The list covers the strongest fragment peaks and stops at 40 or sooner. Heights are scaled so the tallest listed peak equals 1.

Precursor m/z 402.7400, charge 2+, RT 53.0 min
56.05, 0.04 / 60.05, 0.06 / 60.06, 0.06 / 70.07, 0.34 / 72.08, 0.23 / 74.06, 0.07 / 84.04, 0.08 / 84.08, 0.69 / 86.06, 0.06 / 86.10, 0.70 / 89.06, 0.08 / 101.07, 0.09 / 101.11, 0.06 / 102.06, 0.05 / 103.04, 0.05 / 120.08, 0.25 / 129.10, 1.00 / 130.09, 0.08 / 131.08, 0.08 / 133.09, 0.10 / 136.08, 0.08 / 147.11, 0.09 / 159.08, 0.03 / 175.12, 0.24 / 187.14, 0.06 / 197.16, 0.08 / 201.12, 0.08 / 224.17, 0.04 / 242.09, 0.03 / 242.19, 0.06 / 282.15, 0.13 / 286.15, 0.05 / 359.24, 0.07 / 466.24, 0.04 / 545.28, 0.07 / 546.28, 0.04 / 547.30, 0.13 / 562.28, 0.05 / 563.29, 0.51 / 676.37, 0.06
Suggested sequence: KIAAM[Oxidation]VR (confidence 80%)
Peak labels:
56.05, 0.04 <?> / 60.05, 0.06 <?> / 60.06, 0.06 <?> / 70.07, 0.34 <?> / 72.08, 0.23 <Imm-V> / 74.06, 0.07 <?> / 84.04, 0.08 <?> / 84.08, 0.69 <Imm-K-NH3> / 86.06, 0.06 <?> / 86.10, 0.70 <Imm-L/I> / 89.06, 0.08 <?> / 101.07, 0.09 <?> / 101.11, 0.06 <a1> / 102.06, 0.05 <?> / 103.04, 0.05 <?> / 120.08, 0.25 <?> / 129.10, 1.00 <?> / 130.09, 0.08 <?> / 131.08, 0.08 <?> / 133.09, 0.10 <?> / 136.08, 0.08 <?> / 147.11, 0.09 <?> / 159.08, 0.03 <?> / 175.12, 0.24 <y1> / 187.14, 0.06 <?> / 197.16, 0.08 <?> / 201.12, 0.08 <?> / 224.17, 0.04 <b2-H2O> / 242.09, 0.03 <?> / 242.19, 0.06 <b2> / 282.15, 0.13 <y5++> / 286.15, 0.05 <?> / 359.24, 0.07 <?> / 466.24, 0.04 <?> / 545.28, 0.07 <?> / 546.28, 0.04 <y5-NH3> / 547.30, 0.13 <?> / 562.28, 0.05 <?> / 563.29, 0.51 <y5> / 676.37, 0.06 <y6>

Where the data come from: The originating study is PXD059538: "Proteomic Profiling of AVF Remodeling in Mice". organism=Mus musculus. The sample: material: inferior vena cava tissue; time: postoperative day 7. Protease used: trypsin. Instrument | Q Exactive HF.